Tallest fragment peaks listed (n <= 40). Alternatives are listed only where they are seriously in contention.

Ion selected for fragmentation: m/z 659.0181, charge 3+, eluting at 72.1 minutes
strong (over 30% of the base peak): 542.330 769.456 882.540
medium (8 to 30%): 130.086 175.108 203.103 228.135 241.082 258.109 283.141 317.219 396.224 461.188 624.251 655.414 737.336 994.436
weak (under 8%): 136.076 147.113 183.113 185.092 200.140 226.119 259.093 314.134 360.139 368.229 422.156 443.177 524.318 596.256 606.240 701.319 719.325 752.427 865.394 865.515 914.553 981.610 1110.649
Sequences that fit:
1) TTEEYIQEVLNIPQGLK (near certain, 99%)
Formula: C88H143N21O30 | Monoisotopic mass: 1974.0310 Da | Error: +0.8 ppm | Matched intensity: 94% | Backbone bonds with an ion: 12 of 16 | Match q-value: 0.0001 | From protein: NAD(P)H nitroreductase (GQ588_08555, A0A857DJP0) | Position in protein: 133-149 | Organism: Dehalobacter restrictus | Measured neutral mass: 1974.032 Da | Order taken from the database: P13-Q14, G15-L16
Marked peaks:
y1-NH3 130.086
imm Y 136.076
y1 147.113
a2 175.108
b2-H2O 185.092
internal-LN-CO 200.140
b2 203.103
internal-PQ 226.119
internal-LN 228.135
internal-EE-H2O 241.082
internal-QE 258.109
internal-EE 259.093
internal-PQG 283.141
b3-H2O 314.134
y3 317.219
internal-TEE 360.139
internal-IPQG 396.224
internal-EEY 422.156
b4-H2O 443.177
b4 461.188
y5 542.330
a5 596.256
b5-H2O 606.240
b5 624.251
y6 655.414
b6-H2O 719.325
b6 737.336
y7-NH3 752.427
y7 769.456
b7 865.394
y8-NH3 865.515
y8 882.540
y9 981.610
b8 994.436
y10 1110.649

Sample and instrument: Sampled organism(s): Dehalobacter restrictus. The protease used was trypsin. The measurements used Orbitrap Exploris 480 as the mass spectrometer and HCD for fragmentation.